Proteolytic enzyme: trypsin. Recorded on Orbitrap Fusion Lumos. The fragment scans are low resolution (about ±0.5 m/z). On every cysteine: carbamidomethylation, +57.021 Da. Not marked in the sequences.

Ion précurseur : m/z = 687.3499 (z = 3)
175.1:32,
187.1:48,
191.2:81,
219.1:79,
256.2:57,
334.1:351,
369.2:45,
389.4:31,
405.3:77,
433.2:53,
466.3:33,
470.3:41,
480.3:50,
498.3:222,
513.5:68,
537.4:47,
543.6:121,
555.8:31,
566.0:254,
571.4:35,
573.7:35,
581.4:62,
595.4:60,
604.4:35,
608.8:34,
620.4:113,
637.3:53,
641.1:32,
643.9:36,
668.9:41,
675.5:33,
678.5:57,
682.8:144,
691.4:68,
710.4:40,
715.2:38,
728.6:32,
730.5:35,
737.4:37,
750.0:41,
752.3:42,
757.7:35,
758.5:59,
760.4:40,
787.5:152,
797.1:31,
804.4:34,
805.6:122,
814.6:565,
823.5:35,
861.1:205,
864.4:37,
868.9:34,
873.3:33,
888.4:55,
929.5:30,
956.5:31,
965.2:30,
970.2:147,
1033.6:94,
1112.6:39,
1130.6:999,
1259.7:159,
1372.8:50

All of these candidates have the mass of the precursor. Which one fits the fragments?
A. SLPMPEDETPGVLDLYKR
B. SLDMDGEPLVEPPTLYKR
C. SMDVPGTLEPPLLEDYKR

Candidate C. Matching the b and y ions to the spectrum gives 3 for A, 6 for B and 16 for C.

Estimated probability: 99%
Identified fragments: 175.1 -> y1; 191.2 -> a2; 219.1 -> b2; 334.1 -> b3; 433.2 -> b4; 466.3 -> y3; 543.6 -> y14^3; 566.0 -> y9^2; 581.4 -> y4; 710.4 -> y5; 737.4 -> y12^2; 805.6 -> y14-18^2; 814.6 -> y14^2; 823.5 -> y6; 1033.6 -> y8; 1112.6 -> y9-18; 1130.6 -> y9; 1259.7 -> y10; 1372.8 -> y11